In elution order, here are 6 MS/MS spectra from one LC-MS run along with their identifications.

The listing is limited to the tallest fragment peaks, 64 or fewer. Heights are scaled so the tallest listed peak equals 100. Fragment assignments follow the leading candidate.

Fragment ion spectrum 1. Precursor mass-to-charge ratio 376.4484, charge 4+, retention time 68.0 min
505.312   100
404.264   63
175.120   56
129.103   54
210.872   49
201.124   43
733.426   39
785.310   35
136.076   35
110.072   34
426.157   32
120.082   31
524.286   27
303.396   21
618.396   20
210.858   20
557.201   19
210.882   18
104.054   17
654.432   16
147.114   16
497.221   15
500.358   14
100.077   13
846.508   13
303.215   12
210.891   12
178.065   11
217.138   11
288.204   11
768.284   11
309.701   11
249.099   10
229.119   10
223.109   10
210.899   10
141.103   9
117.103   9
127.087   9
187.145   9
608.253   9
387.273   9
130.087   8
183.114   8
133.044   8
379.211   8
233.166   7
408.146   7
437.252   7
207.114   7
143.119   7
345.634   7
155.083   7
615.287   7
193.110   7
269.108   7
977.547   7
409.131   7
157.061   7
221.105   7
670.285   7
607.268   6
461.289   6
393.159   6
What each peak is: y1 +R 175.120; y2 +K 303.215; y3 +T 404.264; y4 +T 505.312; y5 +I 618.396; y5++ 309.701; y6 +D 733.426; y7 +I 846.508; y8 +M 977.547; int C(cam)QH 426.157; int HMID 497.221; int C(cam)QHM 557.201; immonium M 104.054; immonium H 110.072; immonium C(cam) 133.044
Peptide call: VC(cam)QHMIDITTKR selected as M+1
Confidence in the match: almost certain
Explained intensity: 40%

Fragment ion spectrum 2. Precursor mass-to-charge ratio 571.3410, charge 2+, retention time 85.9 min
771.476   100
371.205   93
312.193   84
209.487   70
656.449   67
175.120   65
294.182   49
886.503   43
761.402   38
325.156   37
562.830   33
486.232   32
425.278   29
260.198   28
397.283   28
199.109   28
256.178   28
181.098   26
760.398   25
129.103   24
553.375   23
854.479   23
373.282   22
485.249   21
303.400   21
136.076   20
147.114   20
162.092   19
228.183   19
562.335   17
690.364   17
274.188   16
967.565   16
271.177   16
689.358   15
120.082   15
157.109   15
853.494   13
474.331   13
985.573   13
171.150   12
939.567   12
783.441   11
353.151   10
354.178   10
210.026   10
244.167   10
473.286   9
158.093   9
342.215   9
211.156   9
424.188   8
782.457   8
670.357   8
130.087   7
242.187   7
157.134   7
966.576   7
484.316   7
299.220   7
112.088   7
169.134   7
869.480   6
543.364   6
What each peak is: y1 +R 175.120; y5 543.364; y6 +I 656.449; y7 +D 771.476; y8 +N(deam) 886.503; y9 +V 985.573; b2 +RV 256.178; b3 +N(deam) 371.205; b4 +D 486.232; b6 +IA 670.357; b7 +L 783.441; b8 +A 854.479; b9 +I 967.565; y1-H2O 157.109; y1-NH3 158.093; y2-NH3 271.177; y3-NH3 342.215; y8-NH3 869.480; b3-NH3 354.178; a2 228.183; a9 939.567; precursor-H2O++ 562.335; precursor-NH3++ 562.830; immonium R-NH3 112.088
Peptide call: RVN(deam)DIALAIR
Confidence in the match: almost certain
Mass error: +5.2 ppm
Explained intensity: 44%
Protein: Cytochrome c oxidase subunit 5A, mitochondrial (COX5A, Q94514)

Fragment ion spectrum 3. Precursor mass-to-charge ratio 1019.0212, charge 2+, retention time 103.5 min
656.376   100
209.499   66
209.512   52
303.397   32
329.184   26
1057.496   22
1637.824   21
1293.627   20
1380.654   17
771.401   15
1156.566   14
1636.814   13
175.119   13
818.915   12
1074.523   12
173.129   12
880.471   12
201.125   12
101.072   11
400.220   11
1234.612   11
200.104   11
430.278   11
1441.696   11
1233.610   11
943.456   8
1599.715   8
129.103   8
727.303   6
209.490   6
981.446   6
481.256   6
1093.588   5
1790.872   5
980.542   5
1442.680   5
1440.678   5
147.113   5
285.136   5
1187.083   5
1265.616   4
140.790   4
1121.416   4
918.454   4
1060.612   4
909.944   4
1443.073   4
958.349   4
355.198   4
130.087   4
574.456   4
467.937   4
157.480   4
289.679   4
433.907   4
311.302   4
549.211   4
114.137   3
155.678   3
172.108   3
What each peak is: y1 +R 175.119; y4 +ALA 430.278; y6 +PE 656.376; y7 +D 771.401; y9 +GD 943.456; y10 +N 1057.496; y11 +V 1156.566; y12 +H 1293.627; y13 +F 1440.678; y15 +PV 1636.814; y15++ 818.915; y17++ +QA 918.454; b2 +SI 201.125; b3 +Q 329.184; b4 +A 400.220; b8 880.471; b10 +VN 1093.588; b12 +GD 1265.616; b13 +D 1380.654; b17 1790.872; y17-NH3++ 909.944; a2 173.129; int QA-CO 172.108; int QA 200.104; int FH 285.136; int PVFH 481.256; immonium Q 101.072; y15 isotope 1637.824
Peptide call: SIQAPVFHVNGDDPEALAR selected as M+1
Confidence in the match: almost certain
Explained intensity: 57%
Protein: Probable 2-oxoadipate dehydrogenase complex component E1 homolog (Oadh, Q9VA02)

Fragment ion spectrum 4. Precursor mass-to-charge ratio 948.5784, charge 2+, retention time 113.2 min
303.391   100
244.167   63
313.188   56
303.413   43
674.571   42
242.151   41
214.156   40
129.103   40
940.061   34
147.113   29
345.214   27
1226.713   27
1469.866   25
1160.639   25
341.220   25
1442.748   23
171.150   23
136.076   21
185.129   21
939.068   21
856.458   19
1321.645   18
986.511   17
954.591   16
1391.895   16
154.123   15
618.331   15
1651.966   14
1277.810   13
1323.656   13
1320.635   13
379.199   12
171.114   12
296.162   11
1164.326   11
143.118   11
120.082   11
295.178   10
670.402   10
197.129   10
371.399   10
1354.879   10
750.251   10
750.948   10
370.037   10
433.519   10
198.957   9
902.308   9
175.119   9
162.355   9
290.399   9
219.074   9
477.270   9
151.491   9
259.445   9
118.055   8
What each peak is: y1 +K 147.113; y2 +P 244.167; y3 +T 345.214; y5 +LC(cam) 618.331; y12 1469.866; b2 +QI 242.151; b3 +A 313.188; b6 +LPF 670.402; b8 +RK 954.591; b11 +PLI 1277.810; b14 +LC(cam)T 1651.966; y1-H2O 129.103; b3-H2O 295.178; b3-NH3 296.162; a2 214.156; precursor-H2O++ 939.068; immonium F 120.082
Peptide call: QIALPFRKPLILC(cam)TPK selected as M+1
Confidence in the match: almost certain
Explained intensity: 39%
Protein: 2-oxoglutarate dehydrogenase, mitochondrial (Ogdh1, A8JNU6)

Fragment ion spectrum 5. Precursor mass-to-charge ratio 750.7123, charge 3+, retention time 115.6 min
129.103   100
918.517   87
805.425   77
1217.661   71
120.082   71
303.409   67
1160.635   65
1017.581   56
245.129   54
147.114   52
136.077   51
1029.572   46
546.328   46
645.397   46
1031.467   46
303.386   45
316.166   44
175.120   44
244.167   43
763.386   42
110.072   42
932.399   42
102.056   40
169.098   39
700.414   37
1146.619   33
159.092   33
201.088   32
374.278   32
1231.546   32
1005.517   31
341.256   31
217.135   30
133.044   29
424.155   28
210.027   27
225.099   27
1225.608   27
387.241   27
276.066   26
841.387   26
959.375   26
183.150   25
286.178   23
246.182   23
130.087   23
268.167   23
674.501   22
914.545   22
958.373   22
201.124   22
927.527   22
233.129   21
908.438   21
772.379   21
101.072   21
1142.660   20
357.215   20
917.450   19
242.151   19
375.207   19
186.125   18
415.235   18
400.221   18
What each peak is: y1 +K 147.114; y2 +V 246.182; y3 +K 374.278; y5 +GD 546.328; y6 +V 645.397; y7 +C(cam) 805.425; y8 +I 918.517; y9 +V 1017.581; y10 +E 1146.619; y11 +A 1217.661; y17++ 917.450; b2 +FP 245.129; b3 +A 316.166; b4 +V 415.235; b9 932.399; b10 +V 1031.467; b12 +AE 1231.546; y1-H2O 129.103; y1-NH3 130.087; y17-H2O++ 908.438; a2 217.135; a4 387.241; int PAV 268.167; int VGDK 400.221; immonium E 102.056; immonium F 120.082; immonium C(cam) 133.044
Peptide call: FPAVGGNEC(cam)VAEVIC(cam)VGDKVK selected as M+2
Confidence in the match: almost certain
Explained intensity: 50%

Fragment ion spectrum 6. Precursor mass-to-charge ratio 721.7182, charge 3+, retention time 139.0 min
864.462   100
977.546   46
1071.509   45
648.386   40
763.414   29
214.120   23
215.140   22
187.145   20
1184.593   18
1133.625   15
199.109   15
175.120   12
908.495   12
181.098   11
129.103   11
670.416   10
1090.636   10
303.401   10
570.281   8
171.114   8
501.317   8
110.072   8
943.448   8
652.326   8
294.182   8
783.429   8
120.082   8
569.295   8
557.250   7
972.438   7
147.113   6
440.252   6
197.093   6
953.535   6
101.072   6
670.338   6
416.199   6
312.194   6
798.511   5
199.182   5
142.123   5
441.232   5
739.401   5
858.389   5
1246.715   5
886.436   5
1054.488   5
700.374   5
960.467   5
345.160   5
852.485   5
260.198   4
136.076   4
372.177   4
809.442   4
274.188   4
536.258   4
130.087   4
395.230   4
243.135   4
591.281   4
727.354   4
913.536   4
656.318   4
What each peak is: y1 +R 175.120; y2 +V 274.188; y4 +NL 501.317; y5 +F 648.386; y6 +D 763.414; y7 +T 864.462; y8 +I 977.546; y9 +I 1090.636; b2 +VN 214.120; b3 +M 345.160; b4 +A 416.199; b6 +VH 652.326; b8 +SF 886.436; b9 +G 943.448; b10 +Q 1071.509; b10++ 536.258; b11 +I 1184.593; b2-NH3 197.093; b10-NH3 1054.488; int AV 171.114; int IT-CO 187.145; int IT 215.140; immonium Q 101.072; immonium H 110.072; immonium F 120.082
Peptide call: VNMAVHSFGQIITDFNLVR selected as M+2
Confidence in the match: almost certain
Explained intensity: 64%
Protein: LD37516p (Dmel\CG11771, Q9VC06)

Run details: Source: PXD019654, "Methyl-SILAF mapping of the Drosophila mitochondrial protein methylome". This one is from Drosophila melanogaster. The study maps mitochondrial protein methylation in Drosophila larvae using stable isotope labelling of amino acids in flies (methyl-SILAF) on holidic food. These runs appear to test whether folate species contribute methyl groups to proteins: larvae were fed heavy-labelled serine and total lysates were compared with a background run. The proteins underwent trypsin digestion. The technique used to fragment the peptides was HCD.